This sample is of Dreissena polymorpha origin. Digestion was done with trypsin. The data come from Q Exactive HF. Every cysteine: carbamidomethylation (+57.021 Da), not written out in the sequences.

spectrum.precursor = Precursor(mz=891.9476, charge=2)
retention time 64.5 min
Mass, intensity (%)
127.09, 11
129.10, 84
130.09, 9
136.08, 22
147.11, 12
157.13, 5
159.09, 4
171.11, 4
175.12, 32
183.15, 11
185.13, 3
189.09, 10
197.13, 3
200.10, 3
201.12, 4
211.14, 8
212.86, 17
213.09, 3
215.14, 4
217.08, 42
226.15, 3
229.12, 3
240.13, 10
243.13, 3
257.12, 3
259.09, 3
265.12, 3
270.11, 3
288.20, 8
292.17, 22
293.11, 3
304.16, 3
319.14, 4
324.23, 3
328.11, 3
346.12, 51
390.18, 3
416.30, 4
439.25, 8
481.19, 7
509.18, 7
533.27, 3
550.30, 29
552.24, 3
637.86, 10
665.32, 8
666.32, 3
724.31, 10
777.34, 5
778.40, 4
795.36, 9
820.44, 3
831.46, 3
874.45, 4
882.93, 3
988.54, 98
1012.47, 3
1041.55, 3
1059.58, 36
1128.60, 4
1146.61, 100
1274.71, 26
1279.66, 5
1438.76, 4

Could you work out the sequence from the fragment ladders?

The precursor appears at m/z 891.9476 with charge 2+; its neutral mass is 1781.881 Da.

The y series is read from the C-terminus and starts from water plus a proton (19.018):
y1 175.12: +156.10 = R
y2 304.16: +129.04 = E
y4 550.30: +246.14 = possibly F + V
y5 665.32: +115.02 = D
y6 778.40: +113.08 = L/I
y8 988.54: +210.14 = possibly L/I + P
y9 1059.58: +71.04 = A
y10 1146.61: +87.03 = S
y11 1274.71: +128.10 = K
Taking the last y ion from MH+ leaves 508.18 = a gap of unknown composition

b series read N-terminus first; origin at a proton (1.007):
b2 217.08: +216.07 = possibly D + T, or E + S
b3 346.12: +129.04 = E
b4 509.18: +163.06 = Y
b6 724.31: +215.13 = possibly K + S
b7 795.36: +71.05 = A

Together the steps give (216.07 Da)EYKSA(210.14 Da)LD(246.14 Da)ER, with each open stretch written as its mass. L = Leu or Ile.

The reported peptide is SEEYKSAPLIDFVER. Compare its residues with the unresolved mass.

216.07: SE, 216.075 by calculation
210.14: PL, 210.137 by calculation
246.14: FV, 246.137 by calculation
The peptide's calculated mass is 1781.884 Da.

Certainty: very strong, 99%
Matched peaks:
136.08  imm. Y
175.12  y1
183.15  internal-PL-CO
189.09  a2
201.12  internal-ID-CO
211.14  internal-PL
217.08  b2
229.12  internal-ID
259.09  internal-EE
265.12  internal-EY-CO
292.17  internal-YK
293.11  internal-EY
304.16  y2
324.23  internal-PLI
328.11  b3-H2O
346.12  b3
439.25  internal-PLID
481.19  a4
509.18  b4
533.27  y4-NH3
550.30  y4
637.86  y11²⁺
665.32  y5
724.31  b6
777.34  b7-H2O
778.40  y6
795.36  b7
882.93  precursor-H2O²⁺
988.54  y8
1059.58  y9
1128.60  y10-H2O
1146.61  y10
1274.71  y11